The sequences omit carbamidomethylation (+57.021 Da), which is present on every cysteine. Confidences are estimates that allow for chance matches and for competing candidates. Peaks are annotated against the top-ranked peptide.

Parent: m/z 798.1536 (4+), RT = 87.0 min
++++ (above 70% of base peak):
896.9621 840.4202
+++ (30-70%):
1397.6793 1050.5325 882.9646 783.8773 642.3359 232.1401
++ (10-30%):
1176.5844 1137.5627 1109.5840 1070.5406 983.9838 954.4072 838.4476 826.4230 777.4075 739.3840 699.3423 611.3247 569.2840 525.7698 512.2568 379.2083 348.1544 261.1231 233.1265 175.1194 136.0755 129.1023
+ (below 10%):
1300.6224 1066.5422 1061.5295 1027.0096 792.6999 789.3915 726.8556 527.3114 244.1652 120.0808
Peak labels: [(175.12, "y1"), (512.26, "y4"), (611.32, "y5"), (739.38, "y6"), (838.45, "y7"), (1050.53, "y9"), (525.77, "y9²⁺"), (1137.56, "y10"), (569.28, "y10²⁺"), (1300.62, "y11"), (1397.68, "y12"), (699.34, "y12²⁺"), (726.86, "b12²⁺"), (783.88, "b13²⁺"), (840.42, "b14²⁺"), (896.96, "b15²⁺"), (1070.54, "b18²⁺"), (1176.58, "b20²⁺"), (1061.53, "b18-H2O²⁺"), (233.13, "internal PY-CO"), (261.12, "internal PY"), (348.15, "internal PYS"), (136.08, "imm Y")]
Match: RPEIPTEQSREENLIPYSPDVQVHAER (probable)
PTMs: none
Molecular formula: C137H217N41O47
Calculated mass: 3188.5851 Da
Error: +0.1 ppm
Share of listed intensity explained: 65%
Cleavages seen: 12 of 26
Protein: ER membrane protein complex subunit 1 (Emc1, Q8C7X2)
Protein's organism: Mus musculus
Order not shown by the fragments: R1-E12, P19-D20, H24-E26

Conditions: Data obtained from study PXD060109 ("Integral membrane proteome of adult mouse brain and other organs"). Source species: Mus musculus. Sample details: genotype: wild type; material: forebrain; extract: integral membrane fraction (carbonate-extracted); time: adult. The enzyme used for digestion was trypsin.